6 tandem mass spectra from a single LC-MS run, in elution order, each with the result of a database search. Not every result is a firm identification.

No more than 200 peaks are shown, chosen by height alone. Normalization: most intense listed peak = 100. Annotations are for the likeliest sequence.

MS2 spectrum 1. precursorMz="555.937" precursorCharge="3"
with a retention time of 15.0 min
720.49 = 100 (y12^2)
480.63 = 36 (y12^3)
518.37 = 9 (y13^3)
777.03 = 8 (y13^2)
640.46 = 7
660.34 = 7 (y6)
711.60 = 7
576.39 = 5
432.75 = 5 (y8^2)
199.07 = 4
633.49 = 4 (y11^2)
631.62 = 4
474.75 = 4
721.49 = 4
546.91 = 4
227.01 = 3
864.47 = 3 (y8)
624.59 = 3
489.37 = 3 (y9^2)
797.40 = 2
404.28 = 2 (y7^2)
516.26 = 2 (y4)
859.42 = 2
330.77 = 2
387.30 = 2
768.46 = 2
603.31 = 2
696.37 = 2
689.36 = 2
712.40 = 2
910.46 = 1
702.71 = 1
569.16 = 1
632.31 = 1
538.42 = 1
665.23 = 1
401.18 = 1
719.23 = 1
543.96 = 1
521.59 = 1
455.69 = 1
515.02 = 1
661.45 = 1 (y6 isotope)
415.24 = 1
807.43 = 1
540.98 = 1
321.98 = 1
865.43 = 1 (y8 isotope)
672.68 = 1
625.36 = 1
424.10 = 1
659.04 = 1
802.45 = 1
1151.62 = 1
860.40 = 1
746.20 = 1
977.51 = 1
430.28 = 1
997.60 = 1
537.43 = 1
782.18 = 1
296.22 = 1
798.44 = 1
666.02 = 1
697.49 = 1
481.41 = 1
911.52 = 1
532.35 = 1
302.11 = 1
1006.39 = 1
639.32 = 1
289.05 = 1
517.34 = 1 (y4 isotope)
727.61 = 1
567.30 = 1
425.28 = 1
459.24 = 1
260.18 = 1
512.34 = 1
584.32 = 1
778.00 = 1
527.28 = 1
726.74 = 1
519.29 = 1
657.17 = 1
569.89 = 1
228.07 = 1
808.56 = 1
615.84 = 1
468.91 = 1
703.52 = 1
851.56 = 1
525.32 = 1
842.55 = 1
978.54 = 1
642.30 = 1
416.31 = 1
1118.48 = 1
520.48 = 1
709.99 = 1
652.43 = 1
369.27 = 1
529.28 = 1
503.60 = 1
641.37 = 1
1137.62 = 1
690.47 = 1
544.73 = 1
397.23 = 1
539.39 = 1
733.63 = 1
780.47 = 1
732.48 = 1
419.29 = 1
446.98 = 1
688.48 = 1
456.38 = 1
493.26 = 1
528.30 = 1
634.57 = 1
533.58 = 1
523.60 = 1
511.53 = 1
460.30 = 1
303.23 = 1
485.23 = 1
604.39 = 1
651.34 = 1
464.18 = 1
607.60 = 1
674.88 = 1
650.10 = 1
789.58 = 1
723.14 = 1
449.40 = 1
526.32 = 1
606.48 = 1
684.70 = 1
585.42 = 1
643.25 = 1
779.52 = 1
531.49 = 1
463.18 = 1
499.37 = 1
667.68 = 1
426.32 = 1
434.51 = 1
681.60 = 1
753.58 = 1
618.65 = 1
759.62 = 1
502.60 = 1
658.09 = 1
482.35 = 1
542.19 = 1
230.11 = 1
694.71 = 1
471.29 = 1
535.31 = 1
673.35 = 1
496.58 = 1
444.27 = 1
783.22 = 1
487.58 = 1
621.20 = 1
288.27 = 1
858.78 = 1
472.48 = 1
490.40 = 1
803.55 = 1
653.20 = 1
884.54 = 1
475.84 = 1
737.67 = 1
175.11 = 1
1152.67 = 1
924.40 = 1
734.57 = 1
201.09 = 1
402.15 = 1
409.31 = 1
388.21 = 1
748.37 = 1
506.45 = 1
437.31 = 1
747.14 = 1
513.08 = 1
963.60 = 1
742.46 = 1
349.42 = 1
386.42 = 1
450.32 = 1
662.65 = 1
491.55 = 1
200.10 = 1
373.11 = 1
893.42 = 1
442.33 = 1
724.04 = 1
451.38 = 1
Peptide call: LLC(+71.04)QC(+57.02)LGFGSGHFR
Match confidence: very likely
Molecular formula: C73H112N22O19S2; Calculated monoisotopic mass: 1664.7916 Da; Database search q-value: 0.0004; From protein: Fibronectin (FN1, P02751); Residues whose order the peaks leave open: Q4-C5, G9-S10, G11-R14

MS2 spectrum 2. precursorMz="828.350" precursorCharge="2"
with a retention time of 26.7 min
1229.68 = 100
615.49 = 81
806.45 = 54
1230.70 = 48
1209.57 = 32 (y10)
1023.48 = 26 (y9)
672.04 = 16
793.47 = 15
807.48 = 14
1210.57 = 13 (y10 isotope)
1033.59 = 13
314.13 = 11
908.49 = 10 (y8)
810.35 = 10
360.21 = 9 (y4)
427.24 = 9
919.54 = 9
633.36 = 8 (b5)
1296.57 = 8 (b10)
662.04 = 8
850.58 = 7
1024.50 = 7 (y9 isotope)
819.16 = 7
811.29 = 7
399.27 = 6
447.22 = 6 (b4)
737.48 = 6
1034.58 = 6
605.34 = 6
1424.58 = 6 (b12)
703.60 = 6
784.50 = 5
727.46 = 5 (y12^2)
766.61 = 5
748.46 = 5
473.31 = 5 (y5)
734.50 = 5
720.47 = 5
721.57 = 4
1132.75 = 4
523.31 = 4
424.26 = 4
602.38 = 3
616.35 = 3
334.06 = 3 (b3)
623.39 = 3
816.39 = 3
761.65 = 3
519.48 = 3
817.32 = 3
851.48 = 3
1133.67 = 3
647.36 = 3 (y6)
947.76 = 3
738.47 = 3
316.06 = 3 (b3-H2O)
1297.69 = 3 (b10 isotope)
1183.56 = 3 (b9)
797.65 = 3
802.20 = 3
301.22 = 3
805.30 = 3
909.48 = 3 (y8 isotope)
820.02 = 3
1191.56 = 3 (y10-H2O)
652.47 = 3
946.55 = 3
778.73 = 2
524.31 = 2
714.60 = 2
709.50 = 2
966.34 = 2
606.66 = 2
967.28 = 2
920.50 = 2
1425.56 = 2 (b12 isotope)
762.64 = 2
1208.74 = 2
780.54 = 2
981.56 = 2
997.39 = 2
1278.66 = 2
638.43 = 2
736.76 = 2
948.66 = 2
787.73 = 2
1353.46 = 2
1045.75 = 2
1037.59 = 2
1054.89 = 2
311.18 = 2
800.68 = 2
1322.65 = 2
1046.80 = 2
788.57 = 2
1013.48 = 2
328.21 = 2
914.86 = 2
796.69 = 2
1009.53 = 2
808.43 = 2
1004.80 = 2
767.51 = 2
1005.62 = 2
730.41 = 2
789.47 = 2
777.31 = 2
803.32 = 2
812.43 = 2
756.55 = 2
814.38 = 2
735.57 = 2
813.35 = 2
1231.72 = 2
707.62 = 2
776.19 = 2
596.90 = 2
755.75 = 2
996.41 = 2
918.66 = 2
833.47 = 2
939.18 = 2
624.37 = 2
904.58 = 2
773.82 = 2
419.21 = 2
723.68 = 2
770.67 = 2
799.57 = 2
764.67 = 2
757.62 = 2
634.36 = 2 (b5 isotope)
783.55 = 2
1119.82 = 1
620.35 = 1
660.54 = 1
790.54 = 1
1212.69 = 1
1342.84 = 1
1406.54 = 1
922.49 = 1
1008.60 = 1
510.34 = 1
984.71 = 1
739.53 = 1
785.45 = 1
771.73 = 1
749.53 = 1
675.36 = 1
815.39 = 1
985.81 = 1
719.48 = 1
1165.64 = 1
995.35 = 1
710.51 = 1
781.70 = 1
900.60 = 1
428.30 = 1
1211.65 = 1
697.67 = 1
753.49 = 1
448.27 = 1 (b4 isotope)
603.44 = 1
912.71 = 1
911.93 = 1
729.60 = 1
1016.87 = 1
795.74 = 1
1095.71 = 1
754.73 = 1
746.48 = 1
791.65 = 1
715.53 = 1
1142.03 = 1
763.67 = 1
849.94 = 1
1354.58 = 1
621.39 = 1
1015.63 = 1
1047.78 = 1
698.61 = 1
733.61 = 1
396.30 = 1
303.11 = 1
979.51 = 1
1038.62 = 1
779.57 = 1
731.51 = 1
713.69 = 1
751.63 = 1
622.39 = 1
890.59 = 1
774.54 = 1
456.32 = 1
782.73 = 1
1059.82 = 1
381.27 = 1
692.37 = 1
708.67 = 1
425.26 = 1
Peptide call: DSMIWDC(+57.02)TC(+71.04)IGAGR
Match confidence: very likely
Molecular formula: C67H106N20O23S3; Calculated monoisotopic mass: 1654.6902 Da; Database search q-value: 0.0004; From protein: Fibronectin (FN1, P02751); Residues whose order the peaks leave open: D1-S2, C7-T8, G11-A12, G13-R14

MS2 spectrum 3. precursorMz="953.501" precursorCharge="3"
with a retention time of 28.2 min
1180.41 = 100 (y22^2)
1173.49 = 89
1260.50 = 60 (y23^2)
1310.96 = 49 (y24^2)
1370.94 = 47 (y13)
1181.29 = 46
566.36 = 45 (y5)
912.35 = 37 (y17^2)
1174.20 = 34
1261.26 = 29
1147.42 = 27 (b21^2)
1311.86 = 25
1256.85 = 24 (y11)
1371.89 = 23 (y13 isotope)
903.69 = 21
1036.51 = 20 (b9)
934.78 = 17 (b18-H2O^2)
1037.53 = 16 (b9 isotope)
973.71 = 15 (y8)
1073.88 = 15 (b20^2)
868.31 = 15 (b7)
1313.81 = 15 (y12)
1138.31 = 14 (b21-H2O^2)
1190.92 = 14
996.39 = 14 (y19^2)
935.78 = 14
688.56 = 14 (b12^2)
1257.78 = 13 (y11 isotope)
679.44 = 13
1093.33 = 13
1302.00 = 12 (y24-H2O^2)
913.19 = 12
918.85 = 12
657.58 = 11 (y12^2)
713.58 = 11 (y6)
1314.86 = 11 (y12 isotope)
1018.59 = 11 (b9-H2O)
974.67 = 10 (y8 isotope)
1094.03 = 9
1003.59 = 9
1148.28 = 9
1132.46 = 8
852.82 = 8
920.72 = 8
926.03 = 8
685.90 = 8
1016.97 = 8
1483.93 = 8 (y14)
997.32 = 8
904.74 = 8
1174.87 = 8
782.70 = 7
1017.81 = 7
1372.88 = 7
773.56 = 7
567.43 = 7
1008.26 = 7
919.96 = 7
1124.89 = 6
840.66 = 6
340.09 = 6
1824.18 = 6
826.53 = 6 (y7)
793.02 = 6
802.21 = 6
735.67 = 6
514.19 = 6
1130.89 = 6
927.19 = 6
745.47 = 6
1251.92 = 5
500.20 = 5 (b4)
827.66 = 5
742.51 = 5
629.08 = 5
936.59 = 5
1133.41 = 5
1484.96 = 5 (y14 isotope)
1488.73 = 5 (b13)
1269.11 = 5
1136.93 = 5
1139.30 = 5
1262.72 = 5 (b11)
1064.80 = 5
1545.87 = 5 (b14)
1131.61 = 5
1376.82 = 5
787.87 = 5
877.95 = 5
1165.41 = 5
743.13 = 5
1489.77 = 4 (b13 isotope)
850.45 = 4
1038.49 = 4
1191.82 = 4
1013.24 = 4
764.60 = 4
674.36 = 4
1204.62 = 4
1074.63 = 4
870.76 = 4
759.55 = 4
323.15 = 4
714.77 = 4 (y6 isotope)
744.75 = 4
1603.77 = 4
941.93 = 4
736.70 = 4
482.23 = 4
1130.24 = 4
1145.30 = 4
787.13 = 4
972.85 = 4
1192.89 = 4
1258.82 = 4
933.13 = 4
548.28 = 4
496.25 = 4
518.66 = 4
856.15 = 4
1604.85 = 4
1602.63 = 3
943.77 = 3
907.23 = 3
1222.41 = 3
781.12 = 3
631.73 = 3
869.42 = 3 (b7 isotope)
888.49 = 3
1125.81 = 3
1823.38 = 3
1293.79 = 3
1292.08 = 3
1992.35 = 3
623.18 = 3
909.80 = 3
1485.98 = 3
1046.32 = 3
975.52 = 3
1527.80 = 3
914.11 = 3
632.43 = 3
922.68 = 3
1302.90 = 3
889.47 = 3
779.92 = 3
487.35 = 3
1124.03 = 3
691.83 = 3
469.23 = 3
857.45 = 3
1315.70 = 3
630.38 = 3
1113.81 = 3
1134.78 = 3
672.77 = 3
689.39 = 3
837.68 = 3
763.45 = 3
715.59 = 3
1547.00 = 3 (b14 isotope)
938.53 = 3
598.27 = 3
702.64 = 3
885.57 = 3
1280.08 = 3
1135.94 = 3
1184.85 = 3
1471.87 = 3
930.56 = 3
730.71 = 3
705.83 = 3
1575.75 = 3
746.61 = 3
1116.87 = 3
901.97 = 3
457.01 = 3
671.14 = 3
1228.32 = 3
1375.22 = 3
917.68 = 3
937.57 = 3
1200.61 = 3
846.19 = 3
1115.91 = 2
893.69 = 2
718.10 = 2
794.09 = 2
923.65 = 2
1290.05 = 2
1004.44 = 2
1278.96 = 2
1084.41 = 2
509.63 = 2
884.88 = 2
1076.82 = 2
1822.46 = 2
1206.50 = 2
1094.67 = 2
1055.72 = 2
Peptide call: THTC(+57.02)PPC(+71.04)PAPELLGGPSVFLFPPKPK
Match confidence: likely

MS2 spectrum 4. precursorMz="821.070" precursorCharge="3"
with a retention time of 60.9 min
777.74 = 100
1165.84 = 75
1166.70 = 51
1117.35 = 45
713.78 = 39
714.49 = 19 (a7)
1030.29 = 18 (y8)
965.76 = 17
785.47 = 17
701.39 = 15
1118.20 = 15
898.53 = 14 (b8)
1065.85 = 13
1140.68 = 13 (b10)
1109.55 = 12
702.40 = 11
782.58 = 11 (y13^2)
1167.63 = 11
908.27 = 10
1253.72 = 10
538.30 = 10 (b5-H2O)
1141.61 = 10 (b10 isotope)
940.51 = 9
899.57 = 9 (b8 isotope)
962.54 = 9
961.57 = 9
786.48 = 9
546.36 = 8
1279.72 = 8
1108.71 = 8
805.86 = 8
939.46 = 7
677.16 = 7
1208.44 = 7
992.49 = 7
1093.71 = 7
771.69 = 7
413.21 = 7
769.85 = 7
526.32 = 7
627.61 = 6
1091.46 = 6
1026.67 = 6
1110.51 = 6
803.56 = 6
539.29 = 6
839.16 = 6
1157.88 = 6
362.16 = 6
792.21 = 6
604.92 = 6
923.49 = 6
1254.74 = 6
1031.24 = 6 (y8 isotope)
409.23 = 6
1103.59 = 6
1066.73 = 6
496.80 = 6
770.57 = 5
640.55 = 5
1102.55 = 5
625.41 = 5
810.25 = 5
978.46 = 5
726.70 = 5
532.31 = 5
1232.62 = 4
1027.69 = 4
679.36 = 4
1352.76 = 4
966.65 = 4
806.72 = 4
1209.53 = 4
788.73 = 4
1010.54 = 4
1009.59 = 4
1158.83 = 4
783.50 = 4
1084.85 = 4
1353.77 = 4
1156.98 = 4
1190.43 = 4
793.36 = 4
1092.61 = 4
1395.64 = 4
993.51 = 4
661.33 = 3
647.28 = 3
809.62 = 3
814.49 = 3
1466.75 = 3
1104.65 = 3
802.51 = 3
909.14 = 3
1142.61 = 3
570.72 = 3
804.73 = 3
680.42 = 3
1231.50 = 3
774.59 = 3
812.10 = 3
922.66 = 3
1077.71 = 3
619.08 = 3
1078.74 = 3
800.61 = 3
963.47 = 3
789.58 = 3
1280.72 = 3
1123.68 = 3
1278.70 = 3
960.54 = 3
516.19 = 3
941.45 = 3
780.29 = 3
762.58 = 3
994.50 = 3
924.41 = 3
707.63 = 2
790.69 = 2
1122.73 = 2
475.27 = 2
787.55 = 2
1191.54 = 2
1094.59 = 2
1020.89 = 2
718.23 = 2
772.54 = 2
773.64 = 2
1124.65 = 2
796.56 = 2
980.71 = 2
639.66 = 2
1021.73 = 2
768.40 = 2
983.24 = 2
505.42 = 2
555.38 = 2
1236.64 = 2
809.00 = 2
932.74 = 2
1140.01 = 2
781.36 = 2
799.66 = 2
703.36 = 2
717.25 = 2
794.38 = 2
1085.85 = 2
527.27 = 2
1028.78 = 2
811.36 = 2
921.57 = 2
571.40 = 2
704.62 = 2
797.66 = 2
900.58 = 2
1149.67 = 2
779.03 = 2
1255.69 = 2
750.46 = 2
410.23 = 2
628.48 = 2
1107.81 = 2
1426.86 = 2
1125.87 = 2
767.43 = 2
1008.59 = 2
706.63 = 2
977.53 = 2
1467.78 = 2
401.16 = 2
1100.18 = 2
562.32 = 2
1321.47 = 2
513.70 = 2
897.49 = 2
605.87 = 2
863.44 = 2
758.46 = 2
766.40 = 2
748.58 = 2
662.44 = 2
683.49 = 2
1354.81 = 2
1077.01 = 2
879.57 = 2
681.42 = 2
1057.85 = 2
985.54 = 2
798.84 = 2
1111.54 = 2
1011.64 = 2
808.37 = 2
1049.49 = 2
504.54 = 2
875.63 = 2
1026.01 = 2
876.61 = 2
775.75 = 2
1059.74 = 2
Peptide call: EGNVRVSRELPGHTGYLSC(+71.04)C(+57.02)R
Match confidence: long shot

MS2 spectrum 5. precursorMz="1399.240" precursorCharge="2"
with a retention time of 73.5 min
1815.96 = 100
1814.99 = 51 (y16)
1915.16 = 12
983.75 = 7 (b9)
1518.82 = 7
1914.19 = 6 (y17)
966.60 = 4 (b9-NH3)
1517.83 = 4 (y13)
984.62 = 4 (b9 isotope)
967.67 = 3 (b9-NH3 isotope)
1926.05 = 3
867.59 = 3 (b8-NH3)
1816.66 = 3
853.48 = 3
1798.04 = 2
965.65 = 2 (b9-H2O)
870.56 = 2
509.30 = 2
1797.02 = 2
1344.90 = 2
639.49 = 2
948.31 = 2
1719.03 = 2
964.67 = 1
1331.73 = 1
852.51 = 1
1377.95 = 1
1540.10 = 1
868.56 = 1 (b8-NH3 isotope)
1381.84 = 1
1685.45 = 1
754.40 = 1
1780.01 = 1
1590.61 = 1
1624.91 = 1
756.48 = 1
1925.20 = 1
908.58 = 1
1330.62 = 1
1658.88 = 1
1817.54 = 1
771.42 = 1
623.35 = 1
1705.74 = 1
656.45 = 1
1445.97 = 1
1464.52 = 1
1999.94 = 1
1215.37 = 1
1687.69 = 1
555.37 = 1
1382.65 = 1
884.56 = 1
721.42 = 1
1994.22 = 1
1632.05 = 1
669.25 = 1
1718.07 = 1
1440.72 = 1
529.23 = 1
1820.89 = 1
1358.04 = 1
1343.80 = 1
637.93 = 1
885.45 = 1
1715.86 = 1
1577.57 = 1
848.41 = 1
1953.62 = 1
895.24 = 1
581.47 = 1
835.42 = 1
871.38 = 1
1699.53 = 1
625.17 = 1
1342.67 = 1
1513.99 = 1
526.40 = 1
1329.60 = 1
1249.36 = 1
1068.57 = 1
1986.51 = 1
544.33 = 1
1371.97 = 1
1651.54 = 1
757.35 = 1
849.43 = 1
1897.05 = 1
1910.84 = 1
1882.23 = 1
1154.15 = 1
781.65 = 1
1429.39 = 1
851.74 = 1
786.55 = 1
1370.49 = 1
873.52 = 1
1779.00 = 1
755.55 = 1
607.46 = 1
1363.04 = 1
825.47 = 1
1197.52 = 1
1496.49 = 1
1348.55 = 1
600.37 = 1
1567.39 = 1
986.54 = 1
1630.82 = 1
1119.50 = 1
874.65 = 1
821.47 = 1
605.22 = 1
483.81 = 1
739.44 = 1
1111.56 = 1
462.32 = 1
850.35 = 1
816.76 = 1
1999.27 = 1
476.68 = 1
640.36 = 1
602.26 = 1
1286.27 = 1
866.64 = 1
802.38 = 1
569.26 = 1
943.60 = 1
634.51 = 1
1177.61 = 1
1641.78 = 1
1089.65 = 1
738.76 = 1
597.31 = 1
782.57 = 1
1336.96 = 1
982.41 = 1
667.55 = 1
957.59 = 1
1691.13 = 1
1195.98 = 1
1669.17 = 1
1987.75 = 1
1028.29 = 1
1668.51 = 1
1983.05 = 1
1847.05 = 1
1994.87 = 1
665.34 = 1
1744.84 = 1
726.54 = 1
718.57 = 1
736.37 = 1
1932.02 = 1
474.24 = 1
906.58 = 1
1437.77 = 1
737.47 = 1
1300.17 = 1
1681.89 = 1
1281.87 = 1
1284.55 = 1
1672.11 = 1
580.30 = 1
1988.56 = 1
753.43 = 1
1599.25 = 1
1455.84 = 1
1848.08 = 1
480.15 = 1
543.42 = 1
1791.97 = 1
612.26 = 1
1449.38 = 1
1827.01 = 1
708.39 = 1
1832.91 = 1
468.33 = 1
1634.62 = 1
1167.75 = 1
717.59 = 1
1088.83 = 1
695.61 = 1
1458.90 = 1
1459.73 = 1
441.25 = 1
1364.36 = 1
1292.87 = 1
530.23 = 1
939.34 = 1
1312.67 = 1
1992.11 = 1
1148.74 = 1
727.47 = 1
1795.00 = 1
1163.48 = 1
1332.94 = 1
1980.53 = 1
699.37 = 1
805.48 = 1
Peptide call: NLSDLIDLVPSLC(+57.02)E(+14.02)DLLSSVDQPLK
Match confidence: long shot
Competing matches: NLSDLIDLVPSLC(+57.02)EDLLSSVD(+14.02)QPLK [long shot]; NLSDLIDLVPSLC(+57.02)ED(+14.02)LLSSVDQPLK [long shot]
The fragments leave the site open.

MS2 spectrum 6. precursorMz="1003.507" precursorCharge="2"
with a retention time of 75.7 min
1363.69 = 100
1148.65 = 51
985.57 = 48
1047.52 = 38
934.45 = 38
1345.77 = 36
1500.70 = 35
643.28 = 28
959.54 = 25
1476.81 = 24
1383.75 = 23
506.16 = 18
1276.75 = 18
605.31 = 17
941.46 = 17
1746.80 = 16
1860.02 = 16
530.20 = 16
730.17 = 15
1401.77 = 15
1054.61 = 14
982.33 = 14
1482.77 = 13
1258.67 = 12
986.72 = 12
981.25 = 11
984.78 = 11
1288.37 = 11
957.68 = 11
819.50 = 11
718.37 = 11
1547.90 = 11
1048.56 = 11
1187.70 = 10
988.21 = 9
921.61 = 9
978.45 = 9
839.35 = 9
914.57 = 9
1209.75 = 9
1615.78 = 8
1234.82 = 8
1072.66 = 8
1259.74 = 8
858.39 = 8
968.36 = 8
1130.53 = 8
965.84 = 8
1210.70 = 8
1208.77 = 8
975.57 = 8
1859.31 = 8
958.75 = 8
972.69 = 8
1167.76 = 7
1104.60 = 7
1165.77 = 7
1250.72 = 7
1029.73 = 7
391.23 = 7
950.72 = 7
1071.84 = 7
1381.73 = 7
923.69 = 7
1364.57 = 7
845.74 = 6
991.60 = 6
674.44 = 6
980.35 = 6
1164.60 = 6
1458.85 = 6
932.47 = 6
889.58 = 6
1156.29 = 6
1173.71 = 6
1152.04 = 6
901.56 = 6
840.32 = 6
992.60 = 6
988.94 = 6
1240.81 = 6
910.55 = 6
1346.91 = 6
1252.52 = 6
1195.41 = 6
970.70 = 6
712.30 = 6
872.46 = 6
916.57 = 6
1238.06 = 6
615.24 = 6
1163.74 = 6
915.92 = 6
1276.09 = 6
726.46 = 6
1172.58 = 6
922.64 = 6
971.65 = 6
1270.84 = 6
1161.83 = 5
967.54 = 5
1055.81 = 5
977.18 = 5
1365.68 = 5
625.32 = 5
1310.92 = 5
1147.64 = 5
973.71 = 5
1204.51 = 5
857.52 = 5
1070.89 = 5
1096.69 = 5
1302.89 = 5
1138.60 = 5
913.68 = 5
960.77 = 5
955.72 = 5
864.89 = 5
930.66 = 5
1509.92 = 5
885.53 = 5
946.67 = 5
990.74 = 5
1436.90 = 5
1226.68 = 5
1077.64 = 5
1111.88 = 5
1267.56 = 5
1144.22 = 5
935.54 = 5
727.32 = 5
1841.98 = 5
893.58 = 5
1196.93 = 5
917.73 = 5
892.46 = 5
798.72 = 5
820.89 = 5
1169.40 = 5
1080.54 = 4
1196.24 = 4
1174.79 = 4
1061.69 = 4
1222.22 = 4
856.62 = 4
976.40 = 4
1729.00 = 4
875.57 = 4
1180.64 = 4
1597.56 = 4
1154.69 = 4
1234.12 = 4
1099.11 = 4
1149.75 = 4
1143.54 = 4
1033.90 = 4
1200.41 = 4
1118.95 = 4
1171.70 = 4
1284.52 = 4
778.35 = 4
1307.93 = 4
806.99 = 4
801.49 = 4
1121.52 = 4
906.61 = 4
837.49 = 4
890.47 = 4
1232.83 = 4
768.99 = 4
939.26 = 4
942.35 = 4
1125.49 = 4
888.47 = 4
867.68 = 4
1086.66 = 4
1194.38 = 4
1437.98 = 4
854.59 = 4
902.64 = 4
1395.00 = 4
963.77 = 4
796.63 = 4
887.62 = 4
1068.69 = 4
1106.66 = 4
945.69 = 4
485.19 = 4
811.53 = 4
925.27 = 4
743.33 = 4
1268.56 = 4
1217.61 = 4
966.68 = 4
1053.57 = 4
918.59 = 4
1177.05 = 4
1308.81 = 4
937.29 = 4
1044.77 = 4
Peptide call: no confident match

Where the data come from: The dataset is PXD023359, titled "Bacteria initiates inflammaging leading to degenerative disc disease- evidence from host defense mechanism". Species sampled: Homo sapiens. The sample: clinical group: herniated disc. Proteins were proteolysed with trypsin. Fragmentation was carried out by CID, with LTQ Orbitrap Velos as the instrument. Low-resolution MS/MS; allow 0.5 m/z on fragment masses.